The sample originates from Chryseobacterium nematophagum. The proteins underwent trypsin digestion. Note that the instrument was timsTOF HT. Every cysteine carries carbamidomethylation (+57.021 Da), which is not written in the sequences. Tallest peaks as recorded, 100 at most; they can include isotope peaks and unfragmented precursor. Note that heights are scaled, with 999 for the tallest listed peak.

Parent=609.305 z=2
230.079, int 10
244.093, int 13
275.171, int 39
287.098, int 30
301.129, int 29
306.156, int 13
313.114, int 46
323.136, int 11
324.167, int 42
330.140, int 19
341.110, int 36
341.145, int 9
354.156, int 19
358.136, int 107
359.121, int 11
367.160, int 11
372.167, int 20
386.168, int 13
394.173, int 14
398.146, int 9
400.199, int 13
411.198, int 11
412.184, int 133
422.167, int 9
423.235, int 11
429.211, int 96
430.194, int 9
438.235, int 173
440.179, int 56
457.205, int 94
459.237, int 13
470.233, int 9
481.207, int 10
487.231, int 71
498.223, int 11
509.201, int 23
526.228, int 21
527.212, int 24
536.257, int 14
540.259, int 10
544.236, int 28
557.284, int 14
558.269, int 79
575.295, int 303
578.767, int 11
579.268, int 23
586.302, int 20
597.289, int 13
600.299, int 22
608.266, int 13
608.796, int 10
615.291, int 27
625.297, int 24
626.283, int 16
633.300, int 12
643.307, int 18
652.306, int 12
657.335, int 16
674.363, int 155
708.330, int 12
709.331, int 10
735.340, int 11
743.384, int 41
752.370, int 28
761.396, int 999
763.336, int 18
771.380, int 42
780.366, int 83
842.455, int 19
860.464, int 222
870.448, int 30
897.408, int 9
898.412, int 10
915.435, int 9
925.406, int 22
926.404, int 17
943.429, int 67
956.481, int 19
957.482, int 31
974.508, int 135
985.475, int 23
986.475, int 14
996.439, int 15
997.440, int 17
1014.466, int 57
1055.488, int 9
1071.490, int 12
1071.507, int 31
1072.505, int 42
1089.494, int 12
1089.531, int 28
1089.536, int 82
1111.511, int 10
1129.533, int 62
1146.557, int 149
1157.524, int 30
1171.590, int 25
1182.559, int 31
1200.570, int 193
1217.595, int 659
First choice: AGDNVSVHYAGK
Estimated confidence: 0.99
Close rivals: none in contention
PTMs: none
Formula: C52H80N16O18
Calculated monoisotopic mass: 1216.5836 Da
Cleavages seen: 11 of 11
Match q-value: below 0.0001
Annotation: 275.171 -> y3 +AGK | 438.235 -> y4 +Y | 575.295 -> y5 +H | 674.363 -> y6 +V | 761.396 -> y7 +S | 860.464 -> y8 +V | 974.508 -> y9 +N | 1089.531 -> y10 +D | 1146.557 -> y11 +G | 244.093 -> b3 +AGD | 358.136 -> b4 +N | 457.205 -> b5 +V | 544.236 -> b6 +S | 643.307 -> b7 +V | 780.366 -> b8 +H | 943.429 -> b9 +Y | 1014.466 -> b10 +A | 1071.490 -> b11 +G | 558.269 -> y5-17 | 657.335 -> y6-17 | 743.384 -> y7-18 | 842.455 -> y8-18 | 957.482 -> y9-17 | 1072.505 -> y10-17 | 1129.533 -> y11-17 | 341.110 -> b4-17 | 440.179 -> b5-17 | 526.228 -> b6-18 | 527.212 -> b6-17 | 625.297 -> b7-18 | 626.283 -> b7-17 | 763.336 -> b8-17 | 997.440 -> b10-17 | 330.140 -> a4 | 429.211 -> a5 | 752.370 -> a8 | 915.435 -> a9 | 986.475 -> a10 | 600.299 -> prec-18^2+ | 1217.595 -> prec | 230.079 -> int DN | 287.098 -> int GDN | 301.129 -> int HY | 306.156 -> int SVH-18 | 324.167 -> int SVH | 372.167 -> int HYA | 386.168 -> int GDNV | 400.199 -> int VHY | 423.235 -> int VSVH | 487.231 -> int SVHY